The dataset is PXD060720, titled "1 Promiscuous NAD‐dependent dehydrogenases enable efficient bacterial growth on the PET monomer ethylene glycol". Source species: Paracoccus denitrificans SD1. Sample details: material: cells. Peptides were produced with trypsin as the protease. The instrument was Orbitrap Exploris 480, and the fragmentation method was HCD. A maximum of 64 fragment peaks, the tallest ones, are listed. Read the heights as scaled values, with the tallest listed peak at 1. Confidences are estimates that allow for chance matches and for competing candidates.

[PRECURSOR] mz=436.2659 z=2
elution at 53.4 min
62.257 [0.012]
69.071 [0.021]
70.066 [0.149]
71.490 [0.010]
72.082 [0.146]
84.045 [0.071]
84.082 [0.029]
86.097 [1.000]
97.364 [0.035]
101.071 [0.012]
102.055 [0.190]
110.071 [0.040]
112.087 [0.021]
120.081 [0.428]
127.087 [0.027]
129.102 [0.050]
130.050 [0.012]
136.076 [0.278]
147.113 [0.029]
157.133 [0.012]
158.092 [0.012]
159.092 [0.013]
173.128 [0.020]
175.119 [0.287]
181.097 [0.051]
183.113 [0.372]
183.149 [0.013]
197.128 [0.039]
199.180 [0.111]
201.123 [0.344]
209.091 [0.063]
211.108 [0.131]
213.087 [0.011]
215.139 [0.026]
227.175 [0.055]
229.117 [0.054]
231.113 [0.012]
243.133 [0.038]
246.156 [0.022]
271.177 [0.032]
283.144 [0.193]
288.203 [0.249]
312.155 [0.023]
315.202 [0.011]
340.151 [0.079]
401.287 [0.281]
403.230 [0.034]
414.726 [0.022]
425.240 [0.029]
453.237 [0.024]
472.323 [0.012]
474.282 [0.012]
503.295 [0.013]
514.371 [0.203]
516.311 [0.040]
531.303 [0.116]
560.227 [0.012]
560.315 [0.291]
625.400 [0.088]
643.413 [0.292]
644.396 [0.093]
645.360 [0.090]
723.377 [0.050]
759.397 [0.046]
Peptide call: EVELLIR - 99%
PTMs: none
Elemental formula: C39H70N10O12
Share of listed intensity explained: 57%
Bond coverage: 5 of 6
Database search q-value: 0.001
From protein: Cobyrinic acid a,c-diamide synthase (Pden_5035, A1BC51)
Organism: Paracoccus denitrificans
What each peak is: 72.082 [V immonium], 84.045 [E-H2O immonium], 86.097 [L/I immonium], 102.055 [a1], 112.087 [R-NH3 immonium], 158.092 [y1-NH3], 175.119 [y1], 199.180 [internal-LL-CO], 201.123 [a2], 211.108 [b2-H2O], 215.139 [internal-EL-CO], 227.175 [internal-LL], 229.117 [b2], 243.133 [internal-EL], 271.177 [y2-NH3], 288.203 [y2], 340.151 [b3-H2O], 401.287 [y3], 453.237 [b4-H2O], 514.371 [y4], 625.400 [y5-H2O], 643.413 [y5]